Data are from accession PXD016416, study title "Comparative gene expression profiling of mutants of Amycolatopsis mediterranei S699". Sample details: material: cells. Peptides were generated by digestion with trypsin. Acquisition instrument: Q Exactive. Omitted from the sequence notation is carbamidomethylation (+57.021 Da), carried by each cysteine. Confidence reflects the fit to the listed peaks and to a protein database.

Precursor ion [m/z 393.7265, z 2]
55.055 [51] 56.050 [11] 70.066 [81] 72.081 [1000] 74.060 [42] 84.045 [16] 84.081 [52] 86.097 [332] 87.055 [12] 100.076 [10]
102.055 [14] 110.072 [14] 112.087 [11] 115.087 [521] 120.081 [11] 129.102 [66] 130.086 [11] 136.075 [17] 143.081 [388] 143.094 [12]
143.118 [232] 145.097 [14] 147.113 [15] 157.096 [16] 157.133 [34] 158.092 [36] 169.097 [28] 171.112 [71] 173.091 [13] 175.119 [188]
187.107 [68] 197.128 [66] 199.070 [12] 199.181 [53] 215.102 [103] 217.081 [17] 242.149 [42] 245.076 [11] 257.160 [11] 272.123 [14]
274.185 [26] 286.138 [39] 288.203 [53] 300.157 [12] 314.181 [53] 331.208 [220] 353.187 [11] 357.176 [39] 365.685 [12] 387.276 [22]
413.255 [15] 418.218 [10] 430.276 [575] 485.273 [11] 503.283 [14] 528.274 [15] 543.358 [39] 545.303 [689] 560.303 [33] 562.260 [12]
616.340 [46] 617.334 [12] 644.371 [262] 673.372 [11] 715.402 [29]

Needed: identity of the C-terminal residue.
It is arginine (R).

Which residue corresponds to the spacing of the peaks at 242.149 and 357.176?
The gap equals 115.027 and corresponds to aspartate (D), which has a residue mass of 115.027.

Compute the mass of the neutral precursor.
785.438 Da, i.e. (m/z − 1.00728) × 2.

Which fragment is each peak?
* 72.081 = imm(V)
* 112.087 = imm(R-NH3)
* 115.087 = a2
* 129.102 = int VG-CO
* 143.081 = b2
* 143.118 = int AV-CO
* 157.096 = int VG
* 158.092 = y1-NH3
* 171.112 = int AV
* 175.119 = y1
* 187.107 = int VD-CO
* 215.102 = int VD
* 242.149 = b3
* 257.160 = y2-NH3
* 272.123 = int DVG
* 274.185 = y2
* 286.138 = int AVD
* 314.181 = y3-NH3
* 331.208 = y3
* 357.176 = b4
* 430.276 = y4
* 528.274 = y5-NH3
* 545.303 = y5
* 644.371 = y6
* 715.402 = y7

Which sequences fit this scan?
AAVDVGVR (0.99)

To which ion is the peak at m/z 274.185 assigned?
For m/z 274.185, the assignment is y2: the last 2 residues (VR), charge 1+.

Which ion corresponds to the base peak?
The ion imm(V) gives the peak at m/z 72.081; it corresponds to the immonium ion of valine.

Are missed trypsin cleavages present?
Missed sites: 0.